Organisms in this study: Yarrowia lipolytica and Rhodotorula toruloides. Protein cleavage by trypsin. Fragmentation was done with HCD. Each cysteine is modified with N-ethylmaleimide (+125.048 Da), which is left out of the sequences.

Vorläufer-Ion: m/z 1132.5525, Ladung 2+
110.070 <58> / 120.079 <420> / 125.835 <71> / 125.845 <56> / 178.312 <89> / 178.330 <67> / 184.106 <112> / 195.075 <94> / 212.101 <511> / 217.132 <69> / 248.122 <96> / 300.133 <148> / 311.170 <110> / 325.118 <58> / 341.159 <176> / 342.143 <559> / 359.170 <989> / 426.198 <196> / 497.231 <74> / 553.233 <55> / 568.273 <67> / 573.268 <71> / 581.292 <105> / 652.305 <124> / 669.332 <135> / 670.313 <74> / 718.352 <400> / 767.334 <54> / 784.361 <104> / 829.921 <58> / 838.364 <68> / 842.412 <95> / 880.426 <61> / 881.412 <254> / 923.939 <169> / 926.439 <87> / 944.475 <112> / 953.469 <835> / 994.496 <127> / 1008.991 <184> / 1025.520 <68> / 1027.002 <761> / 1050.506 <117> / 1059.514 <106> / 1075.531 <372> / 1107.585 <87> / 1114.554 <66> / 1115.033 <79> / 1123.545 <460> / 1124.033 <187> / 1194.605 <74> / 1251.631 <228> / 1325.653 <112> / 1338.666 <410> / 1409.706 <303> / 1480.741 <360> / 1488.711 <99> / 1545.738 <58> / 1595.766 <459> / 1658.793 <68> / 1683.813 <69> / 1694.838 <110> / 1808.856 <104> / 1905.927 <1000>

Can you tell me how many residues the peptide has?
It has 21 residues.

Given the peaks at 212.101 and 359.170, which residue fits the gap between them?
The interval measures 147.069 and matches phenylalanine (F), residue mass 147.068.

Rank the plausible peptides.
NPFPNVDAASGSLLYHYGLTQ 99%

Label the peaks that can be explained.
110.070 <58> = imm(H) / 120.079 <420> = imm(F) / 125.835 <71> = ? / 125.845 <56> = ? / 178.312 <89> = ? / 178.330 <67> = ? / 184.106 <112> = a2 / 195.075 <94> = b2-NH3 / 212.101 <511> = b2 / 217.132 <69> = ? / 248.122 <96> = y2 / 300.133 <148> = ? / 311.170 <110> = internal PNV / 325.118 <58> = ? / 341.159 <176> = b3-H2O / 342.143 <559> = b3-NH3 / 359.170 <989> = b3 / 426.198 <196> = internal PNVD / 497.231 <74> = internal PNVDA / 553.233 <55> = b5-NH3 / 568.273 <67> = internal PNVDAA / 573.268 <71> = ? / 581.292 <105> = y5 / 652.305 <124> = b6-NH3 / 669.332 <135> = b6 / 670.313 <74> = internal PFPNVD / 718.352 <400> = y6 / 767.334 <54> = b7-NH3 / 784.361 <104> = b7 / 829.921 <58> = ? / 838.364 <68> = b8-NH3 / 842.412 <95> = b16 2+ / 880.426 <61> = ? / 881.412 <254> = y7 / 923.939 <169> = b17 2+ / 926.439 <87> = b9 / 944.475 <112> = y18-H2O 2+ / 953.469 <835> = y18 2+ / 994.496 <127> = y8 / 1008.991 <184> = b19 2+ / 1025.520 <68> = ? / 1027.002 <761> = y19 2+ / 1050.506 <117> = b20-H2O 2+ / 1059.514 <106> = b20 2+ / 1075.531 <372> = y20 2+ / 1107.585 <87> = y9 / 1114.554 <66> = ? / 1115.033 <79> = ? / 1123.545 <460> = prec-H2O 2+ / 1124.033 <187> = prec-NH3 2+ / 1194.605 <74> = y10 / 1251.631 <228> = y11 / 1325.653 <112> = ? / 1338.666 <410> = y12 / 1409.706 <303> = y13 / 1480.741 <360> = y14 / 1488.711 <99> = ? / 1545.738 <58> = ? / 1595.766 <459> = y15 / 1658.793 <68> = ? / 1683.813 <69> = b16 / 1694.838 <110> = y16 / 1808.856 <104> = y17 / 1905.927 <1000> = y18